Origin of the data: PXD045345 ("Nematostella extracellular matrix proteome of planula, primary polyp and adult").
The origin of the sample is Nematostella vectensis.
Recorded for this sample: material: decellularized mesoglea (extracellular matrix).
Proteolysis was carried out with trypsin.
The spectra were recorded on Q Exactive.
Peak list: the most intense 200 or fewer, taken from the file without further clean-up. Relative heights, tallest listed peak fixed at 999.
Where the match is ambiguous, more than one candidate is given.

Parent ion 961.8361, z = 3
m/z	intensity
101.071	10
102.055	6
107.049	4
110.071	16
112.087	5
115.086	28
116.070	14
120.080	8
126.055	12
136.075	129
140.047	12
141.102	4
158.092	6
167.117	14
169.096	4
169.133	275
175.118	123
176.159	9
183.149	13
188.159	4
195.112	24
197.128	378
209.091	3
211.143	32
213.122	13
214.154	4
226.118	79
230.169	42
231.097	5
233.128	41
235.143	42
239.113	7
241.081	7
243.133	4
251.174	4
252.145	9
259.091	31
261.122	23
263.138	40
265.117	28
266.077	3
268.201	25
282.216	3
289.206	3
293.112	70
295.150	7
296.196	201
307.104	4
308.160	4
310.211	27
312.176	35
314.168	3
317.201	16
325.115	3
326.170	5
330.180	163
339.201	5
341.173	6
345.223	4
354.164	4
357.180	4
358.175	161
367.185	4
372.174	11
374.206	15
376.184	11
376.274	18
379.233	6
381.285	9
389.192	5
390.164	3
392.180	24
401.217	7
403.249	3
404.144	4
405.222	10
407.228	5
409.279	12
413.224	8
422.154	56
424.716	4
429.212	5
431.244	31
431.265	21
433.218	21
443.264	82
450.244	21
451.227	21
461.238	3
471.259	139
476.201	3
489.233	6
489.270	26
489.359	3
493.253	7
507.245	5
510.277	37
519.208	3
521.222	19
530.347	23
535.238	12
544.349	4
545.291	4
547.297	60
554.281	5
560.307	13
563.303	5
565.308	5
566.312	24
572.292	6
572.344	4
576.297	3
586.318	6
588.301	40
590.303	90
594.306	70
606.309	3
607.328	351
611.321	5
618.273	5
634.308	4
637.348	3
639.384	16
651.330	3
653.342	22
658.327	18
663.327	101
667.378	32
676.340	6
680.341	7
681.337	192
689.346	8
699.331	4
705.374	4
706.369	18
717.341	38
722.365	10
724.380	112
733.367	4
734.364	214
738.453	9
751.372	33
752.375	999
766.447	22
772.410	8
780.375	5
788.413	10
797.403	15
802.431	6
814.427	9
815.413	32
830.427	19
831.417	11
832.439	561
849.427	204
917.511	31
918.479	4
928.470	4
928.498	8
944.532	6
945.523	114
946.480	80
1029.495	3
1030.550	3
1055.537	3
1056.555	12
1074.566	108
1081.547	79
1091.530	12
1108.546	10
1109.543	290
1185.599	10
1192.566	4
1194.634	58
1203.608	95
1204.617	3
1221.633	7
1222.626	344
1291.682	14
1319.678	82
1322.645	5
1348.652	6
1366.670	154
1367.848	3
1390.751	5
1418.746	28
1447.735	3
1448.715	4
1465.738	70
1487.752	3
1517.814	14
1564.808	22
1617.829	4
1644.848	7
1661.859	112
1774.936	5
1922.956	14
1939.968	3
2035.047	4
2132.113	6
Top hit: (+229.16)-SNYSAPPYLPVVYEELPQPPTHR (prob. 99%)
Mods: a TMT 6/10/11-plex tag on the N-terminus | Chemical formula: C131[13C]4H200N31[15N]O38 | Calculated mass: 2882.4806 Da | Precursor error: +2.0 ppm | Bonds covered: 21 of 22 | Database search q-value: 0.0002 | Protein's organism: Nematostella vectensis | Precursor neutral mass: 2882.486 Da | Stretches of unproven order: P17-Q18
Annotated peaks: 175.118 y1, 312.176 y2, 413.224 y3, 510.277 y4, 607.328 y5, 832.439 y7, 945.523 y8, 1074.566 y9, 1203.608 y10, 1366.670 y11, 1465.738 y12, 733.367 y12²⁺, 1564.808 y13, 1661.859 y14, 1774.936 y15, 2035.047 y17, 2132.113 y18, 317.201 b1, 431.244 b2, 594.306 b3, 681.337 b4, 752.375 b5, 849.427 b6, 946.480 b7, 1109.543 b8, 1222.626 b9, 1319.678 b10, 1418.746 b11, 1517.814 b12, 158.092 y1-NH3, 295.150 y2-NH3, 493.253 y4-NH3, 590.303 y5-NH3, 814.427 y7-H2O, 815.413 y7-NH3, 928.498 y8-NH3, 1056.555 y9-H2O, 1185.599 y10-H2O, 1348.652 y11-H2O, 1447.735 y12-H2O, 1448.715 y12-NH3, 576.297 b3-H2O, 663.327 b4-H2O, 734.364 b5-H2O, 831.417 b6-H2O, 928.470 b7-H2O, 1091.530 b8-H2O, 289.206 a1, 403.249 a2, 566.312 a3, 653.342 a4, 724.380 a5, 918.479 a7, 1081.547 a8, 1194.634 a9, 1291.682 a10, 1390.751 a11, 141.102 int(AP-CO), 167.117 int(PP-CO), 169.096 int(AP), 169.133 int(PV-CO), 183.149 int(LP-CO), 195.112 int(PP), 197.128 int(PV), 211.143 int(LP), 226.118 int(PQ), 231.097 int(EE-CO), 233.128 int(PY-CO), 235.143 int(VY-CO), 239.113 int(TH), 241.081 int(EE-H2O), 243.133 int(EL), 259.091 int(EE), 261.122 int(PY), 263.138 int(VY), 265.117 int(YE-CO), 293.112 int(YE), 296.196 int(PVV), 310.211 int(LPV), 339.201 int(LPQ), 354.164 int(EEL-H2O), 358.175 int(PPY), 372.174 int(EEL), 374.206 int(PYL), 392.180 int(VYE), 404.144 int(YEE-H2O), 409.279 int(LPVV), 422.154 int(YEE), 429.212 int(APPY), 433.218 int(PPTH), 471.259 int(PPYL), 521.222 int(VYEE), 535.238 int(YEEL), 588.301 int(PVVYE), 658.327 int(PQPPTH), 667.378 int(PPYLPV), 717.341 int(PVVYEE), 101.071 immonium Q, 102.055 immonium E, 110.071 immonium H, 112.087 immonium R-NH3, 136.075 immonium Y, 230.169 cleaved tag, 1204.617 y10 iso1